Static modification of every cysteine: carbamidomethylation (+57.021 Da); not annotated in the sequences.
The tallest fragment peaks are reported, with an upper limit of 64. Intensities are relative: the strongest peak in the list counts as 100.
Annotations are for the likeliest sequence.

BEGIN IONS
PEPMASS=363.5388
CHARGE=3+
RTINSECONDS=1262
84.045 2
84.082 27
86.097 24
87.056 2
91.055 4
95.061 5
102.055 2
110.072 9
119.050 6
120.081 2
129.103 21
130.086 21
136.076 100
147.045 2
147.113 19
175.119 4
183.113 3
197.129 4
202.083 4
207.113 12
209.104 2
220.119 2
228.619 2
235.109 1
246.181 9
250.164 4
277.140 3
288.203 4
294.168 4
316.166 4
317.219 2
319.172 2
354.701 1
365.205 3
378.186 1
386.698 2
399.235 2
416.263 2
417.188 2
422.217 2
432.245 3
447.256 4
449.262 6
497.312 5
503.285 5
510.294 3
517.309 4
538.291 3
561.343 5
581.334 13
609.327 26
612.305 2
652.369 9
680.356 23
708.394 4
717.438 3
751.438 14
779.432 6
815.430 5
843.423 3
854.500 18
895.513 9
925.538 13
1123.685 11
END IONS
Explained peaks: 84.082 (imm K-17), 110.072 (imm H), 120.081 (imm F), 129.103 (y1-18), 130.086 (y1-17), 136.076 (imm Y), 147.113 (y1), 207.113 (a2), 209.104 (int. AH), 235.109 (b2), 246.181 (y2), 294.168 (int. HR), 316.166 (int. PFA), 317.219 (y3), 365.205 (int. AHR), 378.186 (b6-17(2+)), 386.698 (b6(2+)), 422.217 (b7(2+)), 447.256 (y4-17), 538.291 (int. HRPF), 561.343 (y5), 717.438 (y6), 815.430 (a7), 843.423 (b7), 854.500 (y7), 925.538 (y8)
Candidates, best first:
1. YAHRPFAVK, 99%
Modified residues: none
Mass error: +1.7 ppm
Matched intensity: 57%
Cleavages seen: 7 of 8
Stretches of unproven order: P5-F6

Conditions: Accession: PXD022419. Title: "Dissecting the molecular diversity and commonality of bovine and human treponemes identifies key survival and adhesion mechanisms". Proteolytic enzyme: trypsin. Run on Q Exactive.